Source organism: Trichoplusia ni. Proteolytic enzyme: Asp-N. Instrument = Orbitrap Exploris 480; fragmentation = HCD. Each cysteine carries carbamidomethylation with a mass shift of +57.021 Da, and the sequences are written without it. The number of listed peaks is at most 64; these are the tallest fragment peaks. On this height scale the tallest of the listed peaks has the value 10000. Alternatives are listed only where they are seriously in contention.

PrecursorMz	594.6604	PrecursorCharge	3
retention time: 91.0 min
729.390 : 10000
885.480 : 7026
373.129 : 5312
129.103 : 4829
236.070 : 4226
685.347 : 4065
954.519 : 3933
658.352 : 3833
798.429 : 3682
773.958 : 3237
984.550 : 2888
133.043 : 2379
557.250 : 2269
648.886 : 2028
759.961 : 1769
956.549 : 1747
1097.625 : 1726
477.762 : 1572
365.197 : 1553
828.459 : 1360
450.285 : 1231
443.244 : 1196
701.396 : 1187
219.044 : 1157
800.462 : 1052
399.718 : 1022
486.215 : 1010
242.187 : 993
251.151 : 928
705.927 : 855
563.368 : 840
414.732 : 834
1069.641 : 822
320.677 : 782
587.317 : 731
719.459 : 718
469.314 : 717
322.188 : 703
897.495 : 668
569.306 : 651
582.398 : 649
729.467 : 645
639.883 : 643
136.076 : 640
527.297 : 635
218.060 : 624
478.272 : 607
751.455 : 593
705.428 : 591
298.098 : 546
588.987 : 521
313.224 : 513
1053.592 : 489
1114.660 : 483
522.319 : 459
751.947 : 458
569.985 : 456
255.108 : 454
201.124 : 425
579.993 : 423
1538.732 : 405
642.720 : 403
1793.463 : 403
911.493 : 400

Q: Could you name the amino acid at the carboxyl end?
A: Glycine, symbol G.

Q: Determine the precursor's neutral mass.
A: Computed: 1780.959 Da. Method: (m/z − 1.00728) × 3.

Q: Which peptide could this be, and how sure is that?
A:
1. DRITTAAVGVLKAIHCG	99%

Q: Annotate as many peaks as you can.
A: Imm-C(cam) 133.043, y_2-18 218.060, y_2 236.070, int. LK 242.187, int. IH 251.151, b_2-17 255.108, int. HC 298.098, int. LKA 313.224, b_6-18^2 320.677, int. AIH 322.188, b_7^2 365.197, y_3 373.129, y_7^2 399.718, b_8^2 414.732, b_9^2 443.244, int. KAIH 450.285, y_9^2 477.762, y_4 486.215, y_10^2 527.297, y_5 557.250, b_5-18 569.306, b_5 587.317, p-17^3 588.987, b_13-18^2 639.883, b_13^2 648.886, b_6 658.352, y_6 685.347, a_7 701.396, b_14^2 705.428, b_14^2 isotope 705.927, b_7 729.390, b_15^2 773.958, y_7 798.429, a_8 800.462, b_8 828.459, b_9 885.480, y_8 897.495, y_9 954.519, a_10 956.549, b_10 984.550, y_10 1053.592, a_11 1069.641, b_11 1097.625

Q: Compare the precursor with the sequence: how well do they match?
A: A theoretical m/z of 594.6612 puts the error at -1.4 ppm.

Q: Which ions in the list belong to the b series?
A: b5, b6, b7, b8, b9, b10, b11, b13, b14 and b15.